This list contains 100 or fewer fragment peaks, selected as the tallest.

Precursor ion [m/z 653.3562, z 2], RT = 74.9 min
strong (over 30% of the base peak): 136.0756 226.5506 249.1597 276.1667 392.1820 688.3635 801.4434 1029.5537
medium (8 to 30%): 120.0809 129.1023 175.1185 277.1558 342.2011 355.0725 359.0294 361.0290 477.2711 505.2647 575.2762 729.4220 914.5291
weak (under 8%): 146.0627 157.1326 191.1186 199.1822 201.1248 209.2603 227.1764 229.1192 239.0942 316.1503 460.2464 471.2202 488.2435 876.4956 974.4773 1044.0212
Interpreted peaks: y1 at 175.1185, y2 at 276.1667, y4 at 488.2435, y5 at 575.2762, y6 at 688.3635, y7 at 801.4434, y8 at 914.5291, y9 at 1029.5537, b2 at 277.1558, b3 at 392.1820, b4 at 505.2647, y4-NH3 at 471.2202, a2 at 249.1597, a4 at 477.2711, int(LI-CO) at 199.1822, int(IS) at 201.1248, int(LI) at 227.1764, int(LD) at 229.1192, int(LDL) at 342.2011, immonium Y at 136.0756
Candidate peptides:
  YLDLIISPDTR	very strong, 99%
Formula: C59H96N14O19; Neutral mass: 1304.698 Da; Residues whose order the peaks leave open: Y1-L2, P8-D9

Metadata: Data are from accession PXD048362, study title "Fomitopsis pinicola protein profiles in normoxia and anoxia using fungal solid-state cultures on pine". The sample analysed here came from Fomitopsis pinicola. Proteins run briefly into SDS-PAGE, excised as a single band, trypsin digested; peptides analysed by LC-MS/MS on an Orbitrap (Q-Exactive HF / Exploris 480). The enzyme used for digestion was trypsin. The mass spectrometer was Orbitrap Exploris 480.